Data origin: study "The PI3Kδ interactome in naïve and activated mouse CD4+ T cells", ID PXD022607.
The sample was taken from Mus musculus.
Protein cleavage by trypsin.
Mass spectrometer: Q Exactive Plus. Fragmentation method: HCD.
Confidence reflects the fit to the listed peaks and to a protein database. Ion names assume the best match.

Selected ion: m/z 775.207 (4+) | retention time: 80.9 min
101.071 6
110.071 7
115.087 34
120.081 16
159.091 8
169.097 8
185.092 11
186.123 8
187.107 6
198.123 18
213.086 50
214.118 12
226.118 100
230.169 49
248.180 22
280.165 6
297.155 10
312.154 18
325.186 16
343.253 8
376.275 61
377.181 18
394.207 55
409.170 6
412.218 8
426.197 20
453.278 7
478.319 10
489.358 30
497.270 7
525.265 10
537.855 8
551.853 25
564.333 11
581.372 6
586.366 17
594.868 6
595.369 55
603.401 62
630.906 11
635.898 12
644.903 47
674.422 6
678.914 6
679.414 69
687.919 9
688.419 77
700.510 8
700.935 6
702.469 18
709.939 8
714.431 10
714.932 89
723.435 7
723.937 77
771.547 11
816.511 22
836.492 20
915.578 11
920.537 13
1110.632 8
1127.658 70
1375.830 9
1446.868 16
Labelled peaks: 376.275: y1, 489.358: y2, 603.401: y3, 702.469: y4, 816.511: y5, 915.578: y6, 1127.658: y8, 564.333: y8(2+), 343.253: b1, 700.510: b2, 771.547: b3, 478.319: b5(2+), 551.853: b6(2+), 595.369: b7(2+), 644.903: b8(2+), 1375.830: b9, 688.419: b9(2+), 1446.868: b10, 723.937: b10(2+), 836.492: b12(2+), 1110.632: y8-NH3, 635.898: b8-H2O(2+), 679.414: b9-H2O(2+), 714.932: b10-H2O(2+), 920.537: b14-H2O(2+), 169.097: int(AP), 185.092: int(PS), 186.123: int(VN-CO), 187.107: int(SV), 198.123: int(PQ-CO), 213.086: int(PD), 214.118: int(VN), 226.118: int(PQ), 297.155: int(APQ), 312.154: int(PDV), 325.186: int(PQV), 412.218: int(PQVS), 426.197: int(PDVN), 525.265: int(PDVNV), 101.071: Imm-Q, 120.081: Imm-F, 230.169: cleaved tag
Sequence: [TMT6plex]-IK[TMT6plex]APSFSVSAPQVSIPDVNVNLK[TMT6plex] - 99%
Mods: a TMT 6/10/11-plex tag on the N-terminus, a TMT 6/10/11-plex tag on K2 and a TMT 6/10/11-plex tag on K23
Formula: C133[13C]12H240N31[15N]3O39
Intensity explained: 82%
Cleavages seen: 17 of 22
Protein match: AHNAK nucleoprotein (Ahnak, E9Q616)
Species: Mus musculus
Neutral mass: 3096.799 Da
Residues the ladder does not order: P4-S5, P11-Q12, V13-I15, P16-D17